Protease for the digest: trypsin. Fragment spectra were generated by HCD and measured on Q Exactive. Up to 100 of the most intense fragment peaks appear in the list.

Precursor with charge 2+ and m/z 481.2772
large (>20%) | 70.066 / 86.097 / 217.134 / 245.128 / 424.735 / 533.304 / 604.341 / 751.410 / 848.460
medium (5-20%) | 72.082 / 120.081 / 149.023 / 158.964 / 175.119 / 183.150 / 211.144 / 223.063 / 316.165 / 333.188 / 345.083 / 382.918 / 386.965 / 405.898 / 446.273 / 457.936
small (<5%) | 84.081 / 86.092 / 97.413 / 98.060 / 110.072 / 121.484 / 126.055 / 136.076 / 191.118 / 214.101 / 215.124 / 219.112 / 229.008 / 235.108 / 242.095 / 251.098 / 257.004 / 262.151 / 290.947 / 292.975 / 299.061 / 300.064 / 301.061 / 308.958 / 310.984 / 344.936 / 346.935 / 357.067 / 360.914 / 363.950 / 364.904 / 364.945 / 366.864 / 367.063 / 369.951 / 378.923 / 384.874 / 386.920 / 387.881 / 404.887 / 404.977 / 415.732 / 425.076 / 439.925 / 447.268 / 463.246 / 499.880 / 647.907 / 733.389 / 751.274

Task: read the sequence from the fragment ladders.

Since the precursor at m/z 481.2772 has charge 2+, its neutral mass is 960.540 Da.

Starting from water plus a proton (19.018), the y series reads from the C-terminus:
y1 175.119: +156.101 = R
y2 262.151: +87.032 = S
y3 333.188: +71.037 = A
y4 446.273: +113.085 = L/I
y5 533.304: +87.031 = S
y6 604.341: +71.037 = A
y7 751.410: +147.069 = F
y8 848.460: +97.050 = P
Last y ion to whole peptide (MH+): 113.09 = L/I

The peptide comes out as IPFASLASR, calculated mass 960.539 Da. The mass differences alone cannot distinguish L from I.

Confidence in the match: secure
Fragment ions: imm(P) at 70.07; imm(L/I) at 86.10; imm(F) at 120.08; y1 at 175.12; a2 at 183.15; internal FA-CO at 191.12; b2 at 211.14; y4-NH3++ at 215.12; internal PF-CO at 217.13; internal FA at 219.11; internal PF at 245.13; y2 at 262.15; y3-NH3 at 316.17; y3 at 333.19; y8-H2O++ at 415.73; y8++ at 424.74; y4 at 446.27; y5 at 533.30; y6 at 604.34; y7 at 751.41; y8 at 848.46